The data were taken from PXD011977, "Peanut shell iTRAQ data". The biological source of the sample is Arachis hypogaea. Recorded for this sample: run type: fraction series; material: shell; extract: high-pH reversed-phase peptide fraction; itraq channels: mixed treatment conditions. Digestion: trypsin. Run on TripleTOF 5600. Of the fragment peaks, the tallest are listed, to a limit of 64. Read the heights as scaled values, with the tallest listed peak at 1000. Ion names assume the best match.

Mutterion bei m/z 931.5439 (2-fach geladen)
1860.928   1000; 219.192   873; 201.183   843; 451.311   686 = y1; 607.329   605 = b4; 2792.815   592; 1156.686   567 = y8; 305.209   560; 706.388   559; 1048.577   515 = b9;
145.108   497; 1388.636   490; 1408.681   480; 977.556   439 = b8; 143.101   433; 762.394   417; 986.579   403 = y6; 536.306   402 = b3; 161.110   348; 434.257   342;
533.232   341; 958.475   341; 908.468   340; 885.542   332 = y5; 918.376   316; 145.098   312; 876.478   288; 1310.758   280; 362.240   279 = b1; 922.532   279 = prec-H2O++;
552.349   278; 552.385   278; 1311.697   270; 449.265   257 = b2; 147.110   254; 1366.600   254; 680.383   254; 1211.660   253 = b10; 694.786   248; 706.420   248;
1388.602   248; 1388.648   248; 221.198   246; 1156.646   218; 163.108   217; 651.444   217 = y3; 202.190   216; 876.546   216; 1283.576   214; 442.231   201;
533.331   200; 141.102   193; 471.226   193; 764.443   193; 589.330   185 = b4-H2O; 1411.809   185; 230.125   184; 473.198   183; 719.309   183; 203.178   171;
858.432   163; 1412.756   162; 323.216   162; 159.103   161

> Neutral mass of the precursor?
Applying (m/z − 1.00728) × 2 yields 1861.073 Da.

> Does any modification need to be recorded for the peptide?
Yes. Present: an iTRAQ 8-plex tag on the N-terminus and an iTRAQ 8-plex tag on K13.

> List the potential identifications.
[+304.2054]-GSSAVGLTAYVTK[+304.2054]
Reliability: near certain, 99%

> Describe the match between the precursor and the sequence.
The calculated m/z comes out at 931.5458, for an error of -2.0 ppm.

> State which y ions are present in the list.
y1, y3, y5, y6 and y8.